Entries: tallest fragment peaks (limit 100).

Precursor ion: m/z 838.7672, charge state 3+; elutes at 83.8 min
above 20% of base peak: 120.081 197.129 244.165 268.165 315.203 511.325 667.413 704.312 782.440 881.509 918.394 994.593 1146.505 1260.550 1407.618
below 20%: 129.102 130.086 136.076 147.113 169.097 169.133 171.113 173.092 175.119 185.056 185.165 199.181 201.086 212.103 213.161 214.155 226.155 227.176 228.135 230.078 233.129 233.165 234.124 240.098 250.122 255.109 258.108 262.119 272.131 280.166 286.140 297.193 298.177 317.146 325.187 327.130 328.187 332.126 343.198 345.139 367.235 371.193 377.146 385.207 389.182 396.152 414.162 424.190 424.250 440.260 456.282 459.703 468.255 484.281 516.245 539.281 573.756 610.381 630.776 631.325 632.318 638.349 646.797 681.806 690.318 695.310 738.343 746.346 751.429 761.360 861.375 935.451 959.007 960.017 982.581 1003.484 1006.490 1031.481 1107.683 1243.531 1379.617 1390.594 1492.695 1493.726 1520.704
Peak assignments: 147.113 y1, 244.165 y2, 315.203 y3, 511.325 y5, 667.413 y7, 782.440 y8, 881.509 y9, 994.593 y10, 1107.683 y11, 468.255 b4, 631.325 b5, 746.346 b6, 861.375 b7, 918.394 b8, 459.703 b8²⁺, 1031.481 b9, 516.245 b9²⁺, 1146.505 b10, 573.756 b10²⁺, 1260.550 b11, 630.776 b11²⁺, 1407.618 b12, 704.312 b12²⁺, 1520.704 b13, 129.102 y1-H2O, 130.086 y1-NH3, 226.155 y2-H2O, 297.193 y3-H2O, 298.177 y3-NH3, 255.109 b2-NH3, 1243.531 b11-NH3, 1390.594 b12-NH3, 695.310 b12-H2O²⁺, 440.260 a4, 1003.484 a9, 1379.617 a12, 169.097 int AP, 169.133 int PV-CO, 171.113 int GL, 185.165 int LV-CO, 197.129 int PV, 199.181 int IL-CO, 213.161 int LV, 227.176 int IL, 230.078 int DN, 234.124 int NF-CO, 262.119 int NF, 268.165 int PVA, 286.140 int DGL, 328.187 int LVD, 367.235 int VPVA, 371.193 int VDGV, 377.146 int DNF, 385.207 int LVDG, 120.081 immonium F, 136.076 immonium Y
Potential peptides:
#1 DRPVYDDGLDNFILVDGVPVAPK (0.99)
Elemental formula: C114H176N28O36
Calculated mass: 2513.2802 Da
Precursor error: -0.2 ppm
Share of listed intensity explained: 81%
Bond coverage: 17 of 22
Organism: Salpingoeca rosetta
Precursor neutral mass: 2513.280 Da

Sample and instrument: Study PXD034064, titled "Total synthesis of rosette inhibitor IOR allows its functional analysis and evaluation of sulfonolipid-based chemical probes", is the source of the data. The peptides come from proteins digested with trypsin.